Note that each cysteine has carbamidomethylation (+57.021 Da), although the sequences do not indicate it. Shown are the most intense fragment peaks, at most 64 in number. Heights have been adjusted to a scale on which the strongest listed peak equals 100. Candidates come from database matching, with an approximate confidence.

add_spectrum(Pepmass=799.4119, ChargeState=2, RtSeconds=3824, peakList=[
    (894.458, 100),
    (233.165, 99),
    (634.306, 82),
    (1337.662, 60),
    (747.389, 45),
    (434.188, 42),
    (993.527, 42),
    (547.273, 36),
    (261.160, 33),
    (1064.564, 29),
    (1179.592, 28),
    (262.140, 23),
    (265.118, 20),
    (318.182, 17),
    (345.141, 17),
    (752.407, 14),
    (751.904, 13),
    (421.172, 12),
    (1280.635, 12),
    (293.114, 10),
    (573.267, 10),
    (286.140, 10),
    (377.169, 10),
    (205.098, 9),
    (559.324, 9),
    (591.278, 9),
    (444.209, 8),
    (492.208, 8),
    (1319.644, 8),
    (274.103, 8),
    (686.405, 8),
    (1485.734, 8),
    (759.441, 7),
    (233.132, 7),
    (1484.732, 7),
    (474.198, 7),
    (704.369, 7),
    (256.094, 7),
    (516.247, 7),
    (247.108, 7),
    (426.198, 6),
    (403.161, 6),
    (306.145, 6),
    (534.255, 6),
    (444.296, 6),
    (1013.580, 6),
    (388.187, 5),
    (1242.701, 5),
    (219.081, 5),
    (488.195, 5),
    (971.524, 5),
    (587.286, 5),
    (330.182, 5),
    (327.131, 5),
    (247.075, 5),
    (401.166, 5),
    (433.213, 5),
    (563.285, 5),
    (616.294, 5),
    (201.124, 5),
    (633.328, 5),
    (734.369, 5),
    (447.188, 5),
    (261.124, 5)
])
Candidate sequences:
1) LFGTDAVFLSLGDDK	99%
Formula: C73H112N16O24 | Calculated mass: 1596.8035 Da | Error: +3.6 ppm | Explained intensity: 77% | Bond coverage: 13 of 14 | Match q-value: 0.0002 | Protein's organism: Galleria mellonella | Residues whose order the peaks leave open: D14-K15
Fragment assignments: {"y8": 894.458, "a2": 233.165, "y6": 634.306, "y13": 1337.662, "y7": 747.389, "y4": 434.188, "y9": 993.527, "y5": 547.273, "b2": 261.160, "y10": 1064.564, "y11": 1179.592, "y2": 262.140, "b3": 318.182, "int(GTDA)": 345.141, "int(FGTD)": 421.172, "y12": 1280.635, "int(DAV)": 286.140, "y3": 377.169, "int(FG)": 205.098, "y13-H2O": 1319.644, "int(GTD)": 274.103, "y14 isotope": 1485.734, "y14": 1484.732, "b7": 704.369, "int(GTD-H2O)": 256.094, "b5-H2O": 516.247, "int(FGT)": 306.145, "b5": 534.255, "b6-H2O": 587.286, "int(LGDD)": 401.166, "y6-H2O": 616.294, "int(LS)": 201.124}

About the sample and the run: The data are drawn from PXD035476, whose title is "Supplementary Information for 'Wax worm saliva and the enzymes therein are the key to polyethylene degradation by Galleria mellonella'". The sample comes from Galleria mellonella. Saliva diluted in Tris-Cl/NaCl/DTT/glycerol buffer; tryptic peptides separated on Easy-nLC 1000 with PepMap C18 (15 cm), 60 min gradient; Q Exactive HF, data-dependent top-15 HCD, positive mode; Sequest/Proteome Discoverer search. The sample: material: saliva; time: larva; medium: beeswax. Protease used: trypsin. Instrument used: Q Exactive HF.